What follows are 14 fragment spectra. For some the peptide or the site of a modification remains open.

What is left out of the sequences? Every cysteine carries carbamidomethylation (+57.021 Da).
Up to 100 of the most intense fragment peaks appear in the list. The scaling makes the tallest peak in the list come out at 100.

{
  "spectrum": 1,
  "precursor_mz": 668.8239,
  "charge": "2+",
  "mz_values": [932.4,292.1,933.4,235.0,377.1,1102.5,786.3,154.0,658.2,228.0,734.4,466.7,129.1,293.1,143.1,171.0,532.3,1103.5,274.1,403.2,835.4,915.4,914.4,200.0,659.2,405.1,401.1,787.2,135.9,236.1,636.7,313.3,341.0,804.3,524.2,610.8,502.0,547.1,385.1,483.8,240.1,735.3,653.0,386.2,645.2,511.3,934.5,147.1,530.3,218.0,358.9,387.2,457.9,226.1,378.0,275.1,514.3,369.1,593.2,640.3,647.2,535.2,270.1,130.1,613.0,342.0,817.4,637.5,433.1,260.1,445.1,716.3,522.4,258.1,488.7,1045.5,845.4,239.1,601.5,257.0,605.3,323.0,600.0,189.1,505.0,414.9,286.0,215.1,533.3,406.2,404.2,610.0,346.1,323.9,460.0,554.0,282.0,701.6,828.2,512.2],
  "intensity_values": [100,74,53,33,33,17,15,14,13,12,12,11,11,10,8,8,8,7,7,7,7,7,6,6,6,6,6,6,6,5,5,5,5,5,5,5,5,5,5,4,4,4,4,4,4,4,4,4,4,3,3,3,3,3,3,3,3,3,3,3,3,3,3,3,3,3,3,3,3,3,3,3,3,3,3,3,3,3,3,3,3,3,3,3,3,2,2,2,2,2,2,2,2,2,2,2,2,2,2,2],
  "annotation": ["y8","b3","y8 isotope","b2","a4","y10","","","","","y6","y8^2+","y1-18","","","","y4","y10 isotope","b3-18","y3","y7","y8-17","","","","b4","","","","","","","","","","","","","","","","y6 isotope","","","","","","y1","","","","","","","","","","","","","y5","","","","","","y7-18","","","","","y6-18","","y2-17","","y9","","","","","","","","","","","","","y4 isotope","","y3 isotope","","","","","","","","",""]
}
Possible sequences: {"SM(ox)GLPTSDEQKK": "high"}

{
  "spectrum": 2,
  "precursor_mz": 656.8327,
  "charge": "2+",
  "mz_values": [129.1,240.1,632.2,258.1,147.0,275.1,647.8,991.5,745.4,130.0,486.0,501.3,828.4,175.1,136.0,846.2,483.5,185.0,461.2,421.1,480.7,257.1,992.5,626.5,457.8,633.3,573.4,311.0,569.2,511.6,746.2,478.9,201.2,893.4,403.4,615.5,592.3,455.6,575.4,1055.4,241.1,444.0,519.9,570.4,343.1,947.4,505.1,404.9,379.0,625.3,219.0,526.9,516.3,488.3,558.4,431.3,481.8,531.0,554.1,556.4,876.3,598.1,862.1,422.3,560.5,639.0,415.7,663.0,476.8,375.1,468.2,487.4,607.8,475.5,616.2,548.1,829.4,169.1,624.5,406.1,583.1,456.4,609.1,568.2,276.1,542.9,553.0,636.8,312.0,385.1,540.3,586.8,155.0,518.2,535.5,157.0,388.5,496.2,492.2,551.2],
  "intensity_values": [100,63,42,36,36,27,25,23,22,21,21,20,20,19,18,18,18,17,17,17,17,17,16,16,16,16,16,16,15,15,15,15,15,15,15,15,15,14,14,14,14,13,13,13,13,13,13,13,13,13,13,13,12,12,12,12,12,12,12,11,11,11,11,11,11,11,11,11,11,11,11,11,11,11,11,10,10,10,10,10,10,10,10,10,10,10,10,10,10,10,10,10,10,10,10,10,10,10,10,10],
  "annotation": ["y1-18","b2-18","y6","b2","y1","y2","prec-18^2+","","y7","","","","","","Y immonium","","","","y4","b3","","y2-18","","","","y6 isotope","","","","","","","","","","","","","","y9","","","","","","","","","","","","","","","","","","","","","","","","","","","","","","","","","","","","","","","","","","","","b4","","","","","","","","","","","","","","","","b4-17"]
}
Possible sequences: {"EKYM(ox)IGNSVQK": "high"}

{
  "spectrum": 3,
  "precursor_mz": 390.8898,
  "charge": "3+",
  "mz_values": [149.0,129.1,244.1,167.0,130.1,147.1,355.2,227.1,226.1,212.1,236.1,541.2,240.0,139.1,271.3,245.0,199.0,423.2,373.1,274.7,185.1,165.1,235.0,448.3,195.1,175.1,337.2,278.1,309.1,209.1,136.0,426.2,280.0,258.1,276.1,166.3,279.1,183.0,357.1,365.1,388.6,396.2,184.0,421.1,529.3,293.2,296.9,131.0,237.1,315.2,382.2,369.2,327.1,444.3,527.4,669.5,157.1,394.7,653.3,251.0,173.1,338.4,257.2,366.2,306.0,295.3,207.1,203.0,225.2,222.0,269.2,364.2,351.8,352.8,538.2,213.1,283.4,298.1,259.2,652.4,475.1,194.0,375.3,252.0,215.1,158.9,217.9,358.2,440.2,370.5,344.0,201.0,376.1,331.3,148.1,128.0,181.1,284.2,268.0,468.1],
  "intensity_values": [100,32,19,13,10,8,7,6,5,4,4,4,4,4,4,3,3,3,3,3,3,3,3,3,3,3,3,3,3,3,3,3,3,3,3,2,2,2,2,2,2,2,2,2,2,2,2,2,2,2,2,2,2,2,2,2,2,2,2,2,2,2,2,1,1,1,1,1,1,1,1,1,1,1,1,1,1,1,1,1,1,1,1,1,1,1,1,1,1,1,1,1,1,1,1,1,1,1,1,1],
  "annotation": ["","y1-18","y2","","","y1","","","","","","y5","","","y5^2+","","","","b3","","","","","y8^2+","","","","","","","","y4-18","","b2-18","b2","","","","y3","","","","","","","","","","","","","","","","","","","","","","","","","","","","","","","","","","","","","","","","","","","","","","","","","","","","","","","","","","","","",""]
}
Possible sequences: {"M(ox)KPEKPSLPK": "high"}

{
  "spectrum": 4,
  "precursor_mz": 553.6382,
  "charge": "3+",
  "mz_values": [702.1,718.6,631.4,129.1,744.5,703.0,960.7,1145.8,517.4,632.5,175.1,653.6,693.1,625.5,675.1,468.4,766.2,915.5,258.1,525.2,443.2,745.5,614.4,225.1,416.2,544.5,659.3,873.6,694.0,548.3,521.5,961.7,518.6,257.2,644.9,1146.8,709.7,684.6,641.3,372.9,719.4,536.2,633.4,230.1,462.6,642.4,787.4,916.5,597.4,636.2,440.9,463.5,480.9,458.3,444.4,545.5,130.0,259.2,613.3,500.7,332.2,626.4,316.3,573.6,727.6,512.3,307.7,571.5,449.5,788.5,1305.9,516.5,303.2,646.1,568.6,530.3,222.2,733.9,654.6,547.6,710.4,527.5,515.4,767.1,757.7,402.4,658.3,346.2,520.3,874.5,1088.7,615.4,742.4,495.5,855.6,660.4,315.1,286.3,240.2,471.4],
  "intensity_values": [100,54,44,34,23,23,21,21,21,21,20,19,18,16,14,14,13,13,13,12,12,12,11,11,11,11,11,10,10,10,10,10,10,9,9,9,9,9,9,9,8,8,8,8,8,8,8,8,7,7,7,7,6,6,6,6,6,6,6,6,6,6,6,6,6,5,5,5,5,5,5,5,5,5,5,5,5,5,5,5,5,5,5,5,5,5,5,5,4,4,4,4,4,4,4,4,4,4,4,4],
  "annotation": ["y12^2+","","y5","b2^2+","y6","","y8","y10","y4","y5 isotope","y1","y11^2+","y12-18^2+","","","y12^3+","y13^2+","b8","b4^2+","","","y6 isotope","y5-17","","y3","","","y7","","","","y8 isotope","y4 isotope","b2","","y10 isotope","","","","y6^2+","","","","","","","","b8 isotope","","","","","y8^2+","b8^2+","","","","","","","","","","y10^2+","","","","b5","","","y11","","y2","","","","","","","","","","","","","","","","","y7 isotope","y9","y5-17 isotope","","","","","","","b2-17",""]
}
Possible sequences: {"KKPCGQSEINTLKR": "high"}

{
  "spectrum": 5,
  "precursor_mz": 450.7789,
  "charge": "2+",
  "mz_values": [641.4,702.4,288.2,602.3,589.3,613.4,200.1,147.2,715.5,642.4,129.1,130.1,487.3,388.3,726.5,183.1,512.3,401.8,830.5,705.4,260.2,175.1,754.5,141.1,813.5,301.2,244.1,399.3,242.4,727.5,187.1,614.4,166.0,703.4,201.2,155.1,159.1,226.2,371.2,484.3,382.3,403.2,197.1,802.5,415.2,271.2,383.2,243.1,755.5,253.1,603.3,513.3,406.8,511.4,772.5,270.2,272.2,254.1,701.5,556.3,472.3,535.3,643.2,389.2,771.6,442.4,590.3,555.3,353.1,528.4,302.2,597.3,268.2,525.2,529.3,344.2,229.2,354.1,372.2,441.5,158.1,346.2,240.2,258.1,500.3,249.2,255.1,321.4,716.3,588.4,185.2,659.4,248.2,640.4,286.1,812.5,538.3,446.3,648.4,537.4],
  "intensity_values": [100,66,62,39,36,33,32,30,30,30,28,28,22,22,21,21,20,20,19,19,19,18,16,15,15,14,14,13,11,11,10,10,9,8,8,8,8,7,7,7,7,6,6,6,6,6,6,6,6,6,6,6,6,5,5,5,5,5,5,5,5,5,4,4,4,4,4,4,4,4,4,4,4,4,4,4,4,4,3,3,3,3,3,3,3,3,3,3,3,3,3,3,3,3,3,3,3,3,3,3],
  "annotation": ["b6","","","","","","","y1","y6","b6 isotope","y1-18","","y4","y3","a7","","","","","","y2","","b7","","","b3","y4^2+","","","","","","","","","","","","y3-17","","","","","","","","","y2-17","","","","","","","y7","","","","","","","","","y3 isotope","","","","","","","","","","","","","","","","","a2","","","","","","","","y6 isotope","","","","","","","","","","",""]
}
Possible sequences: {"KGN(deam)LVQLK": "fairly high"}

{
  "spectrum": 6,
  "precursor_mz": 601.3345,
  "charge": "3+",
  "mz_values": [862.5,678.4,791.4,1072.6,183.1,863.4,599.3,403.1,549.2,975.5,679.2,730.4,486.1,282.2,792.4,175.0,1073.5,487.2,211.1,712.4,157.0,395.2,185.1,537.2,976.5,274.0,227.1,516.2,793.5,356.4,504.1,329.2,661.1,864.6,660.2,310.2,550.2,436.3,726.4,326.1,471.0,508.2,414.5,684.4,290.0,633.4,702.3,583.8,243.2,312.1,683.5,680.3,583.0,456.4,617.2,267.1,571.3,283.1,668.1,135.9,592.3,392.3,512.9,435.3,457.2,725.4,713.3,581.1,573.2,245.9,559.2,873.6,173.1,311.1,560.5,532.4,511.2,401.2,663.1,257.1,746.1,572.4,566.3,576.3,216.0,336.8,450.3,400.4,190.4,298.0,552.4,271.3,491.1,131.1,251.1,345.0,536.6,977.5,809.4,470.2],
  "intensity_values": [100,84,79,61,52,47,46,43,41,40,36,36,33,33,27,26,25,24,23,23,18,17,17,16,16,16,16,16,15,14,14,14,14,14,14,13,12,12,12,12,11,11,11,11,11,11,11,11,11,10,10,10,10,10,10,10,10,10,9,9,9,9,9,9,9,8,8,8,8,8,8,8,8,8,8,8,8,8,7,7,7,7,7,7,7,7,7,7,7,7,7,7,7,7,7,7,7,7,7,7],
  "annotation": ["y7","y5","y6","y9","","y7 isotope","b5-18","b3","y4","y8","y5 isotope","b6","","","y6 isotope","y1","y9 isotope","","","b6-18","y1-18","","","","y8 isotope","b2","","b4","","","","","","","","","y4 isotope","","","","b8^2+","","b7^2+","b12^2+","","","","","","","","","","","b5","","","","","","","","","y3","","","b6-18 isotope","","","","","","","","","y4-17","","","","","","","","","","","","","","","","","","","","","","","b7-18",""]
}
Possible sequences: {"LCELTIPLAIENFLR": "high"}

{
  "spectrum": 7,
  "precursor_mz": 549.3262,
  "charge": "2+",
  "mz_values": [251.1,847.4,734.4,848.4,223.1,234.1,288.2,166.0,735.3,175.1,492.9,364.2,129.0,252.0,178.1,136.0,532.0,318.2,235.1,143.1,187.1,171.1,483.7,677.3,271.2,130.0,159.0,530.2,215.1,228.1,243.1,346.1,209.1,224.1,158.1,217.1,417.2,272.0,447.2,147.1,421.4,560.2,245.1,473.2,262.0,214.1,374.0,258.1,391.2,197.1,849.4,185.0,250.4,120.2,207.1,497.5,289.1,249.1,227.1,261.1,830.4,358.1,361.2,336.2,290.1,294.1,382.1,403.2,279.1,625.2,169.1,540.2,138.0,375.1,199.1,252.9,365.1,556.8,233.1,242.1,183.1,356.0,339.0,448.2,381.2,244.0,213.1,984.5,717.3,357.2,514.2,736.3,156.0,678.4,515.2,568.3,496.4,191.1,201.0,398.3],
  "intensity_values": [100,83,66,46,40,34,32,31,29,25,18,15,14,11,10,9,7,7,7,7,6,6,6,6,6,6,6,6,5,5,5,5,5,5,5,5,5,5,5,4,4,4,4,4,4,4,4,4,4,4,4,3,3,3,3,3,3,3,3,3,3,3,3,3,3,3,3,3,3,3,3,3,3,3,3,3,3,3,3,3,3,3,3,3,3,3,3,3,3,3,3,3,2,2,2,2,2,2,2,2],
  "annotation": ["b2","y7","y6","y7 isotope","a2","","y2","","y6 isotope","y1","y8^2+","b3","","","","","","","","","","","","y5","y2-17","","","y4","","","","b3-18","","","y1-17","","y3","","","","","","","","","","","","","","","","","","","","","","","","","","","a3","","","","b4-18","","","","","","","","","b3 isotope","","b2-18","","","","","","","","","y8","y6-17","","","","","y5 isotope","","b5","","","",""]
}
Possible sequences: {"LHLGFIEIR": "fairly high"}

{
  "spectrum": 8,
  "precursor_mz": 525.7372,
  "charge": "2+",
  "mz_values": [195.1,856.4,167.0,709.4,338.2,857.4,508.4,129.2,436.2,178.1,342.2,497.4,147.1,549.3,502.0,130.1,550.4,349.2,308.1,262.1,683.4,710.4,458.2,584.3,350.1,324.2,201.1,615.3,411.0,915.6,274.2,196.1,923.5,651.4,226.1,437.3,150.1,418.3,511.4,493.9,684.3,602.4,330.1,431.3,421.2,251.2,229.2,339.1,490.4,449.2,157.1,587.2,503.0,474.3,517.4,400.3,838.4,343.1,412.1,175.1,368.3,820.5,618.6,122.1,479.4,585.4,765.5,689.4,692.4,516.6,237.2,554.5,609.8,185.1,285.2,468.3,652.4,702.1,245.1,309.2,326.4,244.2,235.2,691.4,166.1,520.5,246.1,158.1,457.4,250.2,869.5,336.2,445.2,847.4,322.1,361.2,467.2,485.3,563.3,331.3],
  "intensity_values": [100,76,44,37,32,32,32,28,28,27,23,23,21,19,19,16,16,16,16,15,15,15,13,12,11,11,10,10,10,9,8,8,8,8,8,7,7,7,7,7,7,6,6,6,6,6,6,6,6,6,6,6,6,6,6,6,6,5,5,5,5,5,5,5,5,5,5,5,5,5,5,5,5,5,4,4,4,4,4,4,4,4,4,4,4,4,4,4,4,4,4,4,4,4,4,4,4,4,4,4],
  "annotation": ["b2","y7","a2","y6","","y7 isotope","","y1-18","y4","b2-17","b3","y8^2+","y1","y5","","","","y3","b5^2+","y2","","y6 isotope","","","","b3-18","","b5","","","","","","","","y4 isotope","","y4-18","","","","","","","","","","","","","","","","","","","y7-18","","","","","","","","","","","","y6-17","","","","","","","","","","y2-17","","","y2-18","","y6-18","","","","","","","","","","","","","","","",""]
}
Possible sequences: {"GHFCLSSDK": "high"}

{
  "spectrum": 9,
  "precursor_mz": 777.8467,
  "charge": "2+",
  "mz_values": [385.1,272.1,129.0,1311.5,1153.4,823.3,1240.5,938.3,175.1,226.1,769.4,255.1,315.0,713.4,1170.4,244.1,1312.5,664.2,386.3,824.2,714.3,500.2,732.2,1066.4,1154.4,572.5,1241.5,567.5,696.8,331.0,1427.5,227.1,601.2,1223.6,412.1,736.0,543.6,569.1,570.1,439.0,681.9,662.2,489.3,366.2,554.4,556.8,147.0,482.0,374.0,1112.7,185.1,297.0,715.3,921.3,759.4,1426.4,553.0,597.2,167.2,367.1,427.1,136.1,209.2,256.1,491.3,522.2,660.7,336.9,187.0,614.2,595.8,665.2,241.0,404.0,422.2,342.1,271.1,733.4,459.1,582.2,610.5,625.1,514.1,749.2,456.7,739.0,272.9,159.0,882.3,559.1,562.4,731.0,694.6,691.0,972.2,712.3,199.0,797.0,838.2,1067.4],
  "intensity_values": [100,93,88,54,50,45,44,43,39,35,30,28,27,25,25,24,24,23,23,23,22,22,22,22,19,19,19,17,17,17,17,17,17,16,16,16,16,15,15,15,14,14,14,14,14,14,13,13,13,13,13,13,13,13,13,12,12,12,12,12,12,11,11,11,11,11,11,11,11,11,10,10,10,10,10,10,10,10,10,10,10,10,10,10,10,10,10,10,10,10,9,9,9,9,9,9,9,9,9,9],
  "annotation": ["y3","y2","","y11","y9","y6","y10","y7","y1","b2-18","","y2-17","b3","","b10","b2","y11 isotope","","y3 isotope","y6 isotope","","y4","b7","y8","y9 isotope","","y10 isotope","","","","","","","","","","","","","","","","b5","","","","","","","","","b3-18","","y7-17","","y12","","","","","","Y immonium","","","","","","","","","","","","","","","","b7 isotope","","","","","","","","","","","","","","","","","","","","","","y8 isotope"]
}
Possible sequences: {"KDASSQDCYDIPR": "high"}

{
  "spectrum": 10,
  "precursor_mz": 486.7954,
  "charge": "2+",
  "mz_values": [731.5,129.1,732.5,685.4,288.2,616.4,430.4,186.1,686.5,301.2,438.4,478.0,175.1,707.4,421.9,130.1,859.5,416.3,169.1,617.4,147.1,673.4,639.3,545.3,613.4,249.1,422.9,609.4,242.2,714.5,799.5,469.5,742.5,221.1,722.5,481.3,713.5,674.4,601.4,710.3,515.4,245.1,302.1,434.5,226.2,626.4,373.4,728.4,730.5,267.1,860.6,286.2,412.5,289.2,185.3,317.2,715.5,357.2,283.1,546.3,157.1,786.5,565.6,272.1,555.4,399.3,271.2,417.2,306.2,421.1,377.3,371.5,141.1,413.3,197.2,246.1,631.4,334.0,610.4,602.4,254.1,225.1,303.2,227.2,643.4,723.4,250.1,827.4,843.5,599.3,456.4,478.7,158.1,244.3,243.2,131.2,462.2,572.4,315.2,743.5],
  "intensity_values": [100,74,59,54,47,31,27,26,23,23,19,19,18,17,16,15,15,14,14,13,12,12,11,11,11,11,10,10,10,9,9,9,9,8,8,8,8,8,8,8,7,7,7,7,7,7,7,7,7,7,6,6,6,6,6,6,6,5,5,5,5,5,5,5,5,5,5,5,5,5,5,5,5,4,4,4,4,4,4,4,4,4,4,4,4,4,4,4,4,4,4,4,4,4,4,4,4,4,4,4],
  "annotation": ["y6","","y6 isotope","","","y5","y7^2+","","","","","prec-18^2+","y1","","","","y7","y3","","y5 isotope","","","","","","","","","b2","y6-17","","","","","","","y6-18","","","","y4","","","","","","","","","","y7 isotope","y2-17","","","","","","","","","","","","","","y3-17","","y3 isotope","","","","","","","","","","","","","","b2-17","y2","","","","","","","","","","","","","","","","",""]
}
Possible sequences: {"IKDTVLQR": "fairly high"}

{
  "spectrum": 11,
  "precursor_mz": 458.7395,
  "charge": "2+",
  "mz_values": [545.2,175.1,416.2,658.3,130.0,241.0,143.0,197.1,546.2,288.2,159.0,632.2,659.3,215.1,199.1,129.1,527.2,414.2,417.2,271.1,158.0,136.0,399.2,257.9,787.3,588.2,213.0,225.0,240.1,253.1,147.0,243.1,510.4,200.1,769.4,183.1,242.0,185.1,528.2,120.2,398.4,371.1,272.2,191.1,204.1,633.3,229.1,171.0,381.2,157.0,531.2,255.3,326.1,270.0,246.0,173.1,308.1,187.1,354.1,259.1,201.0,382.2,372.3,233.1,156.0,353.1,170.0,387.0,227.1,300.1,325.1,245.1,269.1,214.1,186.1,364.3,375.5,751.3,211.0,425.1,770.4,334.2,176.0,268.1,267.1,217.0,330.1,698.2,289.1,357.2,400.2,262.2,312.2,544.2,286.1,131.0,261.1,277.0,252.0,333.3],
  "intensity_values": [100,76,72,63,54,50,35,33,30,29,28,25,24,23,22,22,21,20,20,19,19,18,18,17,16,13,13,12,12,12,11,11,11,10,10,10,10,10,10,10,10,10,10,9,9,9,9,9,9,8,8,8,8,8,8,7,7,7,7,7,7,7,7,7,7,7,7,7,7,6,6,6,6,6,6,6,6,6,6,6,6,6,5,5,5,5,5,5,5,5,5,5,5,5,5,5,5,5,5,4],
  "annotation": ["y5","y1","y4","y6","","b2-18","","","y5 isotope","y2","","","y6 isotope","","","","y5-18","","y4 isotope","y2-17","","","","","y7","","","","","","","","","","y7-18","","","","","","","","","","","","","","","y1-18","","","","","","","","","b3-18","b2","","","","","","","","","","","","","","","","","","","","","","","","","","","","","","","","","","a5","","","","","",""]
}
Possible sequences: {"EQ(deam)LEAGIR": "medium", "EIEEQLR": "very low"}
More than one sequence is compatible with the scan.

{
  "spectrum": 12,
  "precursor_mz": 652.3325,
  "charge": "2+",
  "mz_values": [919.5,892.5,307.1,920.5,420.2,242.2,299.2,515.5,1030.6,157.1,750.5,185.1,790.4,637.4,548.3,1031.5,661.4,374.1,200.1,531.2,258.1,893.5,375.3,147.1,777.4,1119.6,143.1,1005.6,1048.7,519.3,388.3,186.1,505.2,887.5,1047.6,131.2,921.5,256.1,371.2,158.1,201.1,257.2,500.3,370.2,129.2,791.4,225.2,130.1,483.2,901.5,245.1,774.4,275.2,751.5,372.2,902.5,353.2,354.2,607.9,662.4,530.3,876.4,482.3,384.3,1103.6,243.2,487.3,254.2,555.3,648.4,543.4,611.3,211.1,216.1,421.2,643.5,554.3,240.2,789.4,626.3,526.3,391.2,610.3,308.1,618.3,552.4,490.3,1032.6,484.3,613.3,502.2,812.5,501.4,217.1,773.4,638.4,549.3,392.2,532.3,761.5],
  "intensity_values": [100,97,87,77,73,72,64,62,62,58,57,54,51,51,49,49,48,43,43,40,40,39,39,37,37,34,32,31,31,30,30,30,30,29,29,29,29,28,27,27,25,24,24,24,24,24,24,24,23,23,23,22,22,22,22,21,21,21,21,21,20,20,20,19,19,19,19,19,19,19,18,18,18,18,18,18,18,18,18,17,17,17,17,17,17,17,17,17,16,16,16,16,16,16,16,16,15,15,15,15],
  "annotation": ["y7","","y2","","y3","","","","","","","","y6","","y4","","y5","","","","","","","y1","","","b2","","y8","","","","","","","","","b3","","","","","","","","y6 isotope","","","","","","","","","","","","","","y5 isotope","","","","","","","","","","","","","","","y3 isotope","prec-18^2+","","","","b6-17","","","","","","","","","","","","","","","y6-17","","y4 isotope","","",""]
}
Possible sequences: {"AALQ(deam)EELQLCK": "medium", "AALQEELQ(deam)LCK": "very low"}
These differ only in where the modification sits.

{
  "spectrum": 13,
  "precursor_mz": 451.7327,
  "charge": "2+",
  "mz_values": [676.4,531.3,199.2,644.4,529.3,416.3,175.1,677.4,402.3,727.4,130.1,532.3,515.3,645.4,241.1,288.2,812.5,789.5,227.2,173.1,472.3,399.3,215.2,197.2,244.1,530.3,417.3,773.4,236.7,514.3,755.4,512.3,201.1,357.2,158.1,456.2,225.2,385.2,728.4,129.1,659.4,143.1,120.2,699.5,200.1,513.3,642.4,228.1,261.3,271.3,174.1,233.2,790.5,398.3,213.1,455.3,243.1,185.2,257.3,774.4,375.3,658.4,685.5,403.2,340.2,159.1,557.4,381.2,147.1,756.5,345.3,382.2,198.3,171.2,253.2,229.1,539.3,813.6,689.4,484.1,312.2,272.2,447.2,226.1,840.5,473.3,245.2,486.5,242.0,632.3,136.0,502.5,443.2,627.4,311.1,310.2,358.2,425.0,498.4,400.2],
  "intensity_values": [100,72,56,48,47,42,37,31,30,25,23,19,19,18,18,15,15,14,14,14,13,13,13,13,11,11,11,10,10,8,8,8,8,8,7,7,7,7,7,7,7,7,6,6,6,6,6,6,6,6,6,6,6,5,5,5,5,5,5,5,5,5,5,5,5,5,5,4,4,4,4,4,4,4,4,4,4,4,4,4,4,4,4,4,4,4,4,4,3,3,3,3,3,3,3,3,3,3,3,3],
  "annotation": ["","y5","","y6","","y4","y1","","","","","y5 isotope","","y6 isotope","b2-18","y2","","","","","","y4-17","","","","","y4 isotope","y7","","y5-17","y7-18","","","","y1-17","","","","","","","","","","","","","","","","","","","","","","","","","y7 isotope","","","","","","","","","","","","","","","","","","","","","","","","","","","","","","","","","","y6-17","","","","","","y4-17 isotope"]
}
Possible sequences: {"Q(deam)Q(deam)LDGALR": "medium", "EEEVQLR": "very low"}
More than one sequence is compatible with the scan.

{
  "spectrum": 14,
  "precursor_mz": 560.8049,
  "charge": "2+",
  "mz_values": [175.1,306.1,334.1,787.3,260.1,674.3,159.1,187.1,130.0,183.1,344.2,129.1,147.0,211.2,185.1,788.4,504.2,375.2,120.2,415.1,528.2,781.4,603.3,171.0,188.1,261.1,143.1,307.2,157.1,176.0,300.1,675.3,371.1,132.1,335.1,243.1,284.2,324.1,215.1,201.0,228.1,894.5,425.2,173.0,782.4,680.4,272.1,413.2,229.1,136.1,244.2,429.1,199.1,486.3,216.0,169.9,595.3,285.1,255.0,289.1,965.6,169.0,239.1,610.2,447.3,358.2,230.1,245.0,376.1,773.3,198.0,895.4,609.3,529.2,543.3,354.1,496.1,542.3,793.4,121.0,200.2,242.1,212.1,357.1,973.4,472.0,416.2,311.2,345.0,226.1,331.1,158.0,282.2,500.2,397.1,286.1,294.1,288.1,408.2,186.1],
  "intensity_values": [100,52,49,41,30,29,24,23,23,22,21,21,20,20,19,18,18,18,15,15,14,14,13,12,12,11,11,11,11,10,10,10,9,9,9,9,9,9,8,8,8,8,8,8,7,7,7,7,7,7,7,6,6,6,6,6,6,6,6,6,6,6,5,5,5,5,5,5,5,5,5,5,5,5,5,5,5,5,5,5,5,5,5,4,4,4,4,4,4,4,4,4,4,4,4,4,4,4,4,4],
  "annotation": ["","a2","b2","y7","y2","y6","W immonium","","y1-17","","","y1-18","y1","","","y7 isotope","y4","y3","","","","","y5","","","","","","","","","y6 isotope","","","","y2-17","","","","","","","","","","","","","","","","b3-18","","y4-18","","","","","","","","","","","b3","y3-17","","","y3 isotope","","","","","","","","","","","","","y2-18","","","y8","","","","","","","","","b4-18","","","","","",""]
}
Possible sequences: {"FWLAVEDLK": "medium", "FWLAVQ(deam)DLK": "very low"}
More than one sequence is compatible with the scan.

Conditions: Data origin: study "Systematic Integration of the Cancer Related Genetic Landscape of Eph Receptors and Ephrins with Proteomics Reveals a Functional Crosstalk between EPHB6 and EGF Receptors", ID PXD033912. The material is from Homo sapiens. Instrument | Orbitrap Fusion. MS2 resolution: low (0.5 m/z tolerance).